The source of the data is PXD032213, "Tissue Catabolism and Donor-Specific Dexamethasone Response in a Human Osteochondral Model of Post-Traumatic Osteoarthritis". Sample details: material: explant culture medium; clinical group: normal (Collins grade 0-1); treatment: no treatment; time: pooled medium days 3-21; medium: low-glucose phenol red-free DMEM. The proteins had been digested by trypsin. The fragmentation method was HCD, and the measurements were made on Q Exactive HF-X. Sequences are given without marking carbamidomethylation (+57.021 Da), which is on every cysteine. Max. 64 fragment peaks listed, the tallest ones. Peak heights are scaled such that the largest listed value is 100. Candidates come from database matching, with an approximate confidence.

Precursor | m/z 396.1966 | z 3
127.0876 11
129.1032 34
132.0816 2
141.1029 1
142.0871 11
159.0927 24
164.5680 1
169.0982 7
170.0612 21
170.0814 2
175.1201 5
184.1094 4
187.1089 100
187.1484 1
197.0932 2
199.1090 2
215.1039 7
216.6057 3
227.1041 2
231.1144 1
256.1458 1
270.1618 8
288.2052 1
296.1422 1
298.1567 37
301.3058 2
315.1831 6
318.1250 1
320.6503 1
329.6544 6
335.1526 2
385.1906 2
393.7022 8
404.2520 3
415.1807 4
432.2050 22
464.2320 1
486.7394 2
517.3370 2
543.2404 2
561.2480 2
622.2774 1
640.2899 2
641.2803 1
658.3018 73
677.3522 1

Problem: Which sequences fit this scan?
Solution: DVWKPEPCR
Chance of being right: 99%

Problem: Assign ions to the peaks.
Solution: 175.1201 = y(1), 335.1526 = y(2), 432.2050 = y(3), 216.6057 = y(3)^2, 561.2480 = y(4), 658.3018 = y(5), 329.6544 = y(5)^2, 393.7022 = y(6)^2, 486.7394 = y(7)^2, 215.1039 = b(2), 318.1250 = y(2)-NH3, 415.1807 = y(3)-NH3, 543.2404 = y(4)-H2O, 640.2899 = y(5)-H2O, 641.2803 = y(5)-NH3, 320.6503 = y(5)-H2O^2, 385.1906 = y(6)-NH3^2, 197.0932 = b(2)-H2O, 187.1089 = a(2), 199.1090 = PE-CO internal, 227.1041 = PE internal, 315.1831 = WK internal, 159.0927 = imm. W

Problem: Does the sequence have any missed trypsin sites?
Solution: No missed cleavages.